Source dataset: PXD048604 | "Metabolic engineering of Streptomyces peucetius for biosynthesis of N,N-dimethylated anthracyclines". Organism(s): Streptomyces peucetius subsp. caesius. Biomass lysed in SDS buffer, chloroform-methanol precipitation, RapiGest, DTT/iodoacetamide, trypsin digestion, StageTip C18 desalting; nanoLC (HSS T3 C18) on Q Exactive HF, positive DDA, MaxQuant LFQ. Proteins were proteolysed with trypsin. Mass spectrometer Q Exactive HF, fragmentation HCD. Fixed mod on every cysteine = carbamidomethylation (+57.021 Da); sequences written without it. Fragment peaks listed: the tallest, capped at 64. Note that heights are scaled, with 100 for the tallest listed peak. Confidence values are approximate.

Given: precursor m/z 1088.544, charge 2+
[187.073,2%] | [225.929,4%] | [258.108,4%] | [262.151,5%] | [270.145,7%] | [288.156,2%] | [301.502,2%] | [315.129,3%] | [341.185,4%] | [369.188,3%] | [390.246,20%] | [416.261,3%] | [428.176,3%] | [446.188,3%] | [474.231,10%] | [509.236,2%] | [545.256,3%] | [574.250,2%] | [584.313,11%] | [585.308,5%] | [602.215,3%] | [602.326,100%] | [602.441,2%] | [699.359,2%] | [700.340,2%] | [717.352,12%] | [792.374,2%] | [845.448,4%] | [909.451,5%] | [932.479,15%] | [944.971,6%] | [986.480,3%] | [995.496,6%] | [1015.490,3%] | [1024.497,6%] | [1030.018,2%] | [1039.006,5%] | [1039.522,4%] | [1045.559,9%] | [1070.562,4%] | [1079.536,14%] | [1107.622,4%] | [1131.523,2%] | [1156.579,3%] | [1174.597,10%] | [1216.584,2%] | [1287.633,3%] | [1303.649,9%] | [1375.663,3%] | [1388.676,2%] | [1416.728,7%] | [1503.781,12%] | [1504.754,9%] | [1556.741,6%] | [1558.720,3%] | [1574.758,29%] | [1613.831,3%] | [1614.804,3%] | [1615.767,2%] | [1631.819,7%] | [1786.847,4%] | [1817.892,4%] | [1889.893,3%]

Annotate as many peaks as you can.
y3 +RSK = 390.246, y5 +PD = 602.326, y6 +D = 717.352, y7 +K = 845.448, y8 +S = 932.479, y9 +L = 1045.559, y10 +E = 1174.597, y11 +E = 1303.649, y12 +L = 1416.728, y13 +S = 1503.781, y14 +Q = 1631.819, y16 +GE = 1817.892, y16 2+ = 909.451, y17 2+ +A = 944.971, y18 2+ +T = 995.496, y19 2+ +S = 1039.006, b3 +VST = 288.156, b6 +AGE = 545.256, b11 = 1131.523, b15 = 1574.758, b17 +PD = 1786.847, b19 2+ +RS = 1015.490, y5-H2O = 584.313, y5-NH3 = 585.308, y10-H2O = 1156.579, y14-H2O = 1613.831, y14-NH3 = 1614.804, y18-H2O 2+ = 986.480, b3-H2O = 270.145, b4-H2O = 341.185, b15-H2O = 1556.741, precursor-H2O 2+ = 1079.536, int. GE = 187.073, int. EQ = 258.108, int. GEQ = 315.129, int. PDR = 369.188

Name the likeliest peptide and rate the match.
VSTAGEQSLEELSKDPDRSK - 99%

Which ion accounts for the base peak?
What appears at m/z 602.326 is y5, namely the last 5 residues (PDRSK), charge 1+.

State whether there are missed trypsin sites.
2, namely after K14 and R18.

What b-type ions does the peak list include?
b3, b6, b11, b15, b17 and b19.